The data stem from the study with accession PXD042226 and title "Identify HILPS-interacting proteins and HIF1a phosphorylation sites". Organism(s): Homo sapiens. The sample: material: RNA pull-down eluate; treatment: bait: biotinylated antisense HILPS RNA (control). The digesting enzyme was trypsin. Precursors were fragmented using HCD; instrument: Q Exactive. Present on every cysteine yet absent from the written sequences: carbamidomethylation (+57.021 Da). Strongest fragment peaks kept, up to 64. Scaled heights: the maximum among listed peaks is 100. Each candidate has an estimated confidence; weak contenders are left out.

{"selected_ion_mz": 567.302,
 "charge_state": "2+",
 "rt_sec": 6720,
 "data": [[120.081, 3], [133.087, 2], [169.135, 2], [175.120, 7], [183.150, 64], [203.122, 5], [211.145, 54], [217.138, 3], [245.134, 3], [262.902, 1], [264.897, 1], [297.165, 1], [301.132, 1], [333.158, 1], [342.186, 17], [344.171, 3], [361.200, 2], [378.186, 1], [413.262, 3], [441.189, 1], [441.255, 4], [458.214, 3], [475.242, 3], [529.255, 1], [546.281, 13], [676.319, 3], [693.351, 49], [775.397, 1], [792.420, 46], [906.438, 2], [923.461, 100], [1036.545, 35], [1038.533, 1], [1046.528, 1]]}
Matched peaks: 175.12 is y1 | 361.20 is y2 | 475.24 is y3 | 546.28 is y4 | 693.35 is y5 | 792.42 is y6 | 923.46 is y7 | 1036.55 is y8 | 211.15 is b2 | 342.19 is b3 | 441.26 is b4 | 344.17 is y2-NH3 | 458.21 is y3-NH3 | 529.26 is y4-NH3 | 676.32 is y5-NH3 | 775.40 is y6-NH3 | 906.44 is y7-NH3 | 183.15 is a2 | 413.26 is a4 | 217.14 is internal LM-CO | 245.13 is internal LM | 301.13 is internal NW | 333.16 is internal FAN | 378.19 is internal MVF | 120.08 is imm. F
First choice: PLMVFANWR [0.99]
Chemical formula: C54H80N14O11S
Monoisotopic mass: 1132.5852 Da
Bond coverage: 8 of 8
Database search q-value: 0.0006
Measured neutral mass: 1132.589 Da